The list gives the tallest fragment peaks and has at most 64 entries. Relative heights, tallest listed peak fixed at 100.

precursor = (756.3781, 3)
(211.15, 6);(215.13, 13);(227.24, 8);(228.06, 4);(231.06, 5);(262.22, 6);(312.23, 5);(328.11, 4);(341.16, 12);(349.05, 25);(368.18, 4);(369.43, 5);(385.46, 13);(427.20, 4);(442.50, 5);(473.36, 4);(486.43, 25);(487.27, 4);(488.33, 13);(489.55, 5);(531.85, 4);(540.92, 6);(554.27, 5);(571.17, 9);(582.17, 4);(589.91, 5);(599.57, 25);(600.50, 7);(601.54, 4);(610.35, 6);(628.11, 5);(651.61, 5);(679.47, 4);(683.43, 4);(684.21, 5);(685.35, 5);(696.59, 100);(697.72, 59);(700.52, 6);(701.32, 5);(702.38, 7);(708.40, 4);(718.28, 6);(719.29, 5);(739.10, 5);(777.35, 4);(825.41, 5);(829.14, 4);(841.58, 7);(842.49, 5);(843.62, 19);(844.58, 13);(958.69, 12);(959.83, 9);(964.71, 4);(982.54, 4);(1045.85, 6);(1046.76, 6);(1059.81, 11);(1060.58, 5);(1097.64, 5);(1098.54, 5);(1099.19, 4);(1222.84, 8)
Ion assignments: b2 at 215.13, y6²⁺ at 349.05, y3 at 385.46, y4 at 486.43, y4 13C at 487.27, y5 at 599.57, y5 13C at 600.50, y6 at 696.59, y6 13C at 697.72, y7 at 843.62, y7 13C at 844.58, y8 at 958.69, y8 13C at 959.83, y9 at 1059.81, y10 at 1222.84
Candidate peptides:
1) VDIPENFTEYTDFPITPIR - 0.99
Mods: none
Calculated monoisotopic mass: 2266.1158 Da
Bond coverage: 9 of 18
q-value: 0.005
Neutral mass: 2266.112 Da
Residues the ladder does not order: V1-D2, I3-E9, P17-R19

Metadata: The sample was prepared from Arabidopsis thaliana. Conditions of this sample: genotype: DCS4 overexpression (Flag tag); treatment: immunoprecipitation bait DCS4 (Flag tag). The sample was digested using trypsin. Acquired on Orbitrap Fusion with HCD. Expect fragment mass errors of up to 0.5 m/z.